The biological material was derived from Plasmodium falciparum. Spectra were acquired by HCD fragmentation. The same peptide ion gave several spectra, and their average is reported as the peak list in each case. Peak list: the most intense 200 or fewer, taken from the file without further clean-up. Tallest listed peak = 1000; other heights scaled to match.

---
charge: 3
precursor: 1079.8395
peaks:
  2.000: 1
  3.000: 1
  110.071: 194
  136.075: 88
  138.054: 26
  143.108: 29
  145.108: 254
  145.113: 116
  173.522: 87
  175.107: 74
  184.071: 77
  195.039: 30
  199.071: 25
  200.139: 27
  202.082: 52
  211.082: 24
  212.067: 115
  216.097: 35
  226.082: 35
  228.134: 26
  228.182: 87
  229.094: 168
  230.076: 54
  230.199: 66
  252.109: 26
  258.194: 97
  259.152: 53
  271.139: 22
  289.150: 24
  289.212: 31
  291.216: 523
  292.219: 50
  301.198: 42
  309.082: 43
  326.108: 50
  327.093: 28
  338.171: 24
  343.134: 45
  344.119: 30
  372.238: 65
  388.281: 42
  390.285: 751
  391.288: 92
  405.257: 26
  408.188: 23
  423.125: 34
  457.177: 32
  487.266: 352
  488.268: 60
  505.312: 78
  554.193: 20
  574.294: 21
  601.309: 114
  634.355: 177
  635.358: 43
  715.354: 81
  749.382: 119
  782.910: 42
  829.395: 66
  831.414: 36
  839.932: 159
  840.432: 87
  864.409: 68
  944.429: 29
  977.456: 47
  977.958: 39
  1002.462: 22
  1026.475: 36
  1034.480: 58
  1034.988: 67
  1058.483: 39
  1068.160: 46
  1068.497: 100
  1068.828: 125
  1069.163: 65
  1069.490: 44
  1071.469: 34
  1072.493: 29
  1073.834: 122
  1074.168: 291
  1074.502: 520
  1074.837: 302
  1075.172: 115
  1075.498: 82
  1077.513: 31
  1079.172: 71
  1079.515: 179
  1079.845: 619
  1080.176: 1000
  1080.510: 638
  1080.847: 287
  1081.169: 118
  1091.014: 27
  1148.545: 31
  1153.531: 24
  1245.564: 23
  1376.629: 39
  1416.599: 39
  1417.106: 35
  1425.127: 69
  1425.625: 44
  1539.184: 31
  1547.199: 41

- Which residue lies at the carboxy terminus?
  Lysine (K)

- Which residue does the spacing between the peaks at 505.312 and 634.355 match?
  Peak-to-peak difference 129.043; matches glutamate (E), residue mass 129.043.

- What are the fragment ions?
  145.108: tag ion; 200.139: internal-NI-28; 202.082: internal-ND-28; 216.097: internal-NT; 228.134: internal-NI; 229.094: internal-NN; 230.076: internal-ND; 230.199: a1; 258.194: b1; 291.216: y1; 292.219: y1+i; 343.134: internal-NNN; 344.119: internal-NDN; 372.238: b2; 390.285: y2; 391.288: y2+i; 457.177: internal-NNNN; 487.266: b3; 488.268: b3+i; 505.312: y3; 601.309: b4; 634.355: y4; 635.358: y4+i; 715.354: b5; 749.382: y5; 782.910: y11(2+); 829.395: b6; 831.414: y12-17(2+); 839.932: y12(2+); 840.432: y12(2+)+i; 864.409: y6; 977.456: y14(2+); 977.958: y14(2+)+i; 1034.480: y15(2+); 1034.988: y15(2+)+i; 1072.493: b16-17(2+); 1073.834: prec-18(3+); 1074.168: prec-17(3+); 1074.502: prec-17(3+)+i; 1074.837: prec-17(3+)+2i; 1075.172: prec-17(3+)+3i; 1077.513: y8; 1079.845: prec(3+); 1080.176: prec(3+)+i; 1080.510: prec(3+)+2i; 1080.847: prec(3+)+3i; 1091.014: y16(2+); 1153.531: b9-17; 1425.127: y22-17(2+); 1425.625: y22-17(2+)+i

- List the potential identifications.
  (+144.10)-INDNNNNNINC(+57.02)DNTK(+144.10)NNVDDEDVK(+144.10) 0.99

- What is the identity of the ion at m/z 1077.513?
  The peak at m/z 1077.513 is y8: the last 8 residues (NVDDEDVK), charge 1+.

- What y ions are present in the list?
  y1, y2, y3, y4, y5, y6, y8, y11, y12, y14, y15 and y16.